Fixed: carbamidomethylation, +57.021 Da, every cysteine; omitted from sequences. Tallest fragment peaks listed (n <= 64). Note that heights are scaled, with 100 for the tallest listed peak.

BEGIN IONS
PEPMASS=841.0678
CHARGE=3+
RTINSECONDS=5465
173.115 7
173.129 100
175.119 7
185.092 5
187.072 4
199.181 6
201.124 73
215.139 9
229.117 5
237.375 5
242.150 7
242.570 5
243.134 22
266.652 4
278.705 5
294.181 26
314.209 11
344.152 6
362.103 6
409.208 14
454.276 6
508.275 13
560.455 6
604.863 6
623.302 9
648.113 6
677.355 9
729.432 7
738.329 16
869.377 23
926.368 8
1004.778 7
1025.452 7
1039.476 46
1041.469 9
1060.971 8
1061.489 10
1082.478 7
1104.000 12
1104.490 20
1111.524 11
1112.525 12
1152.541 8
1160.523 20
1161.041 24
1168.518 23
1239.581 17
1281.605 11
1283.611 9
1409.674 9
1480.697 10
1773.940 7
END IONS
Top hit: TVLSANADHMAQIEGLMDDVDFK as its M+1 isotope - about even; else TVLSAN(deam)ADHMAQIEGLMDDVDFK - less likely
Deamidation and a 13C precursor both add about 1 Da.
Protein match: Hypoxia up-regulated protein 1 (Hyou1, Q9JKR6) | Location: 318-340 | Protein's organism: Mus musculus | Observed mass: 2520.182 Da (M+1 peak)
Peak assignments, taking the likeliest candidate: a2 (173.13) | int AD (187.07) | b2 (201.12) | int IE-CO (215.14) | int QI (242.15) | int IE (243.13) | y2 (294.18) | b3 (314.21) | int MDD (362.10) | y3 (409.21) | y4 (508.28) | y5 (623.30) | y6 (738.33) | y7 (869.38) | y9 (1039.48) | y20++ (1104.00) | b11 (1111.52) | b11 isotope (1112.53) | y21++ (1160.52) | y10 (1168.52) | b12 (1239.58) | y11 (1281.61) | y12 (1409.67) | y13 (1480.70)

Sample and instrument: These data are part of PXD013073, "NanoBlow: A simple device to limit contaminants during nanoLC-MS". The sample was taken from Mus musculus. Experimental condition: material: brain tryptic digest; dose: 100 ng peptide injected. The digestion used trypsin. Mass spectrometer Q Exactive, fragmentation HCD.